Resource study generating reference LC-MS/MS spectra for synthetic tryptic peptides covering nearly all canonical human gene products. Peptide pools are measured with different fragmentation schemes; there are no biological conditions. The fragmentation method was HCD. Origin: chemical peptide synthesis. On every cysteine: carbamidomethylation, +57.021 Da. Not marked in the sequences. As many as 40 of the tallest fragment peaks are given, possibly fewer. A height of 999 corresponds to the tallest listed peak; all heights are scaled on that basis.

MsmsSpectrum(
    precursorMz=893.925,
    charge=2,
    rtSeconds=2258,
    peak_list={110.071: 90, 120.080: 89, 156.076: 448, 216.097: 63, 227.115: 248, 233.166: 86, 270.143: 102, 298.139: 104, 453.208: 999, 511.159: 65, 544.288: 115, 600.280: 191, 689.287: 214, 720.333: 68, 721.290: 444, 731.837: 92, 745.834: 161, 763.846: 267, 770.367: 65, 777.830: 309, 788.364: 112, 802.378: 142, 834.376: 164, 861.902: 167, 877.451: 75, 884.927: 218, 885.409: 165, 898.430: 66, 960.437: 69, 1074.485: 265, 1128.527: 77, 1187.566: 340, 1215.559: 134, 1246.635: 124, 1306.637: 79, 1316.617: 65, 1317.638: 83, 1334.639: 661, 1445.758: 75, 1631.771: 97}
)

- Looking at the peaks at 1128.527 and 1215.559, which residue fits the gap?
  Here the gap is 87.032, a match for serine (S) with its residue mass of 87.032.

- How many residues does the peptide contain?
  Its length is 16 residues.

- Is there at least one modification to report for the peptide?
  No, none to report.

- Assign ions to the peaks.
  156.08 is y1 | 227.12 is y2 | 453.21 is y4 | 600.28 is y5 | 898.43 is y8 | 1128.53 is y10 | 1215.56 is y11 | 720.33 is y13 2+ | 763.85 is y14 2+ | 788.36 is b7 | 960.44 is b9 | 1074.49 is b10 | 1187.57 is b11 | 1334.64 is b12 | 1631.77 is b15 | 1316.62 is b12-H2O | 233.17 is a2 | 1306.64 is a12 | 884.93 is precursor-H2O 2+ | 885.41 is precursor-NH3 2+ | 298.14 is internal PEA | 110.07 is immonium H | 120.08 is immonium F

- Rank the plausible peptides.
  IFSSHSETANLFPEAH (prob. 0.99)

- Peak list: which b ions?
  b7, b9, b10, b11, b12 and b15.

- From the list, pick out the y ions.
  y1, y2, y4, y5, y8, y10, y11, y13 and y14.